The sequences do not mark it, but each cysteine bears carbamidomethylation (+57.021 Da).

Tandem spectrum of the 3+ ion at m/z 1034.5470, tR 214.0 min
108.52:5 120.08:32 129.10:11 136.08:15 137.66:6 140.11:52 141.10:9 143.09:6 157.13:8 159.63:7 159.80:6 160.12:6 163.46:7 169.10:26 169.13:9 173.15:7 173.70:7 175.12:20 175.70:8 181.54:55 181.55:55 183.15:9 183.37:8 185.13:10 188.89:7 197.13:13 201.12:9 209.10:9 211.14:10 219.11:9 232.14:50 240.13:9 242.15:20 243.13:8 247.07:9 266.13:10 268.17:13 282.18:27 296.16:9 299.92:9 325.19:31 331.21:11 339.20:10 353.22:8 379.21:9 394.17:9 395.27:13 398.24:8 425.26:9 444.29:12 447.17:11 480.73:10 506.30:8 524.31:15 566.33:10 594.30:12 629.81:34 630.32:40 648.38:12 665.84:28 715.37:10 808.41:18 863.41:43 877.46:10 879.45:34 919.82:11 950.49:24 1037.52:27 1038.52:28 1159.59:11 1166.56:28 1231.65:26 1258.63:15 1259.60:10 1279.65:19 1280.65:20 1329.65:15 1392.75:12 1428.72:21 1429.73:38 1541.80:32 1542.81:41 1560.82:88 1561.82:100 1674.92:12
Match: AHGISSYFPVQAAVIPALLESAACGFLVGR (very strong)
Molecular formula: C142H221N37O39S | Monoisotopic mass: 3100.6168 Da | Cleavages seen: 22 of 29 | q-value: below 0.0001 | Source protein: ATP-dependent RNA helicase DDX51 (DDX51, Q8N8A6) | Location: 215-244 | Organism: Homo sapiens | Precursor neutral mass: 3100.619 Da | Order not fixed by the main ion series: A1-H2, S5-F8, V10-Q11, P16-A17, G25-F26
Peak annotations:
1561.82	y15 M+1
1560.82	y15
232.14	y2
863.41	b8
1542.81	y15-H2O
630.32	b12²⁺ M+1
629.81	b12²⁺
879.45	y8
120.08	imm F
1541.80	b15
325.19	internal-PVQ
1038.52	y10 M+1
1166.56	y11
1037.52	y10
282.18	internal-IPA
169.10	internal-PA
950.49	y9
1428.72	b14
242.15	internal-AAV
1280.65	y12 M+1
175.12	y1
1279.65	y12
808.41	y7
1329.65	b13
524.31	internal-PALLE
136.08	imm Y
1258.63	b12
197.13	internal-PV
395.27	internal-IPAL
444.29	y4
1392.75	y13
648.38	y6
594.30	b11²⁺
331.21	y3
211.14	internal-IP
480.73	b9²⁺
266.13	b3
566.33	internal-PVQAAV
185.13	internal-AL
169.13	internal-PV-CO
141.10	internal-PA-CO
183.15	internal-IP-CO
209.10	b2
379.21	b4
201.12	internal-IS
157.13	internal-AL-CO
243.13	internal-LE

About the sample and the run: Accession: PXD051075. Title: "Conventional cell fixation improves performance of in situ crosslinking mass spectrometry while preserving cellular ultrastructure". Organisms in this study: Escherichia coli and Homo sapiens. Sample details: strain: A549; material: cells; treatment: 4% formaldehyde fixation; dose: 1 mM labeling reagent; time: 30 min labeling; medium: Ham's F-12K with 10% FBS. Digestion protease: trypsin. MS2 spectra: HCD, acquired on Orbitrap Eclipse.